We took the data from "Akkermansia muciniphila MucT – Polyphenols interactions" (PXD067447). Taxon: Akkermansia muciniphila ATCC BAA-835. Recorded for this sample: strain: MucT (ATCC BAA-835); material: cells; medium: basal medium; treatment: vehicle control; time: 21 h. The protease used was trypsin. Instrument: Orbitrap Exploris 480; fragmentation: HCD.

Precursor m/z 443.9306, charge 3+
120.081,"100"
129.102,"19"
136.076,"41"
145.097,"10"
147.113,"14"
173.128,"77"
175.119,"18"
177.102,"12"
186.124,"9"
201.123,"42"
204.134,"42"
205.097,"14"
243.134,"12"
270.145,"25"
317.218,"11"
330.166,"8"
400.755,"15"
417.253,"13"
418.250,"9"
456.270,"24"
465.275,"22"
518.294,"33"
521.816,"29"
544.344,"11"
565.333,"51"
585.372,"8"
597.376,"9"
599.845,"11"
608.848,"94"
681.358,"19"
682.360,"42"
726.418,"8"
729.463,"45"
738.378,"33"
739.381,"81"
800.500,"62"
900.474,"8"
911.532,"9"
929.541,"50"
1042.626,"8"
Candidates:
#1 LSSLEAGKNLLGK, almost certain
Modified residues: none
Formula: C58H104N16O19
Calculated monoisotopic mass: 1328.7664 Da
Error: +2.7 ppm
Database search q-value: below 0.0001
Organism: Akkermansia muciniphila
Measured neutral mass: 1328.770 Da
Residues the ladder does not order: G7-K8
Fragment annotation:
y_12²⁺	608.848
a_2	173.128
y_8	800.500
y_11²⁺	565.333
y_9	929.541
y_7	729.463
b_2	201.123
y_2	204.134
y_10²⁺	521.816
b_3-H2O	270.145
y_9-H2O²⁺	456.270
y_9²⁺	465.275
y_1-H2O	129.102
y_8²⁺	400.755
y_1	147.113
int(LE)	243.134
y_3	317.218
y_5	544.344
y_12-H2O²⁺	599.845
y_2-H2O	186.124
y_9-H2O	911.532
int(SLE)	330.166
b_9	900.474
y_10	1042.626